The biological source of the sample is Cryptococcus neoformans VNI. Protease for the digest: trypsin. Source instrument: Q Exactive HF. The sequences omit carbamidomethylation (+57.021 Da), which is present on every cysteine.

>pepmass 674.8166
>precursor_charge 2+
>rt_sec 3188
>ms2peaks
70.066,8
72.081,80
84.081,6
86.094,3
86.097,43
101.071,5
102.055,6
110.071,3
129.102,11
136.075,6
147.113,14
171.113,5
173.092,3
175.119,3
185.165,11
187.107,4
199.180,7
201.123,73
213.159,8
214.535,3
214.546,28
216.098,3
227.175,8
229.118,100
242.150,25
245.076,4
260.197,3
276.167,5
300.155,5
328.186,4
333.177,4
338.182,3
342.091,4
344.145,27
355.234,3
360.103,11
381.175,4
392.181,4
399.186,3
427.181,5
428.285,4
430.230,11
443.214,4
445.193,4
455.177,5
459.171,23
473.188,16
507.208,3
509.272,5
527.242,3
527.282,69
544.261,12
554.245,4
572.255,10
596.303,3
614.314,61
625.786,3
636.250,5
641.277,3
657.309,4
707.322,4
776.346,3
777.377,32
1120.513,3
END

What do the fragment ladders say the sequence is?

Precursor (2+) at m/z 674.8166: neutral mass 1347.619 Da.

y series read C-terminus first; origin at water plus a proton (19.018):
y1 147.113: +128.095 = K
y 333.177: +186.064 = possibly W, or A + D, or E + G
y 430.230: +97.053 = P
y 527.282: +97.052 = P
y 614.314: +87.032 = S
y 777.377: +163.063 = Y
y 1120.513: +343.136 = a gap of unknown composition
Step from the final y ion to the whole peptide (MH+): 228.11 = possibly D + L/I, or E + V, or M + P

b ladder as read from the N-terminus, with a proton (1.007) as the base:
b2 229.118: +228.111 = possibly D + L/I, or E + V, or M + P
b3 344.145: +115.027 = D
b4 459.171: +115.026 = D
b5 572.255: +113.084 = L/I

These steps get as far as {228.111}DDLYSPP{186.064}K, leaving the gaps open. Mass does not tell L from I, so L stands for either.

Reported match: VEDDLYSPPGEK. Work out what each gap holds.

Gap 228.111 -> VE (228.111)
Gap 186.064 -> GE (186.064)
The peptide's calculated mass is 1347.619 Da.

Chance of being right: 99%
Peaks accounted for: b2 = 229.118, immonium V = 72.081, a2 = 201.123, y5 = 527.282, y6 = 614.314, immonium L/I = 86.097, y7 = 777.377, b3 = 344.145, b4 = 459.171, int. EDDL = 473.188, y1 = 147.113, a5 = 544.261, y1-H2O = 129.102, int. EDD = 360.103, y4 = 430.230, b5 = 572.255, immonium P = 70.066, immonium E = 102.055, immonium Y = 136.075, immonium K-NH3 = 84.081, y5-H2O = 509.272, y3 = 333.177, int. ED = 245.076, int. EDD-H2O = 342.091, int. DLY = 392.181, int. PPGE = 381.175, b5-H2O = 554.245, y10 = 1120.513, int. DDLY = 507.208, y6-H2O = 596.303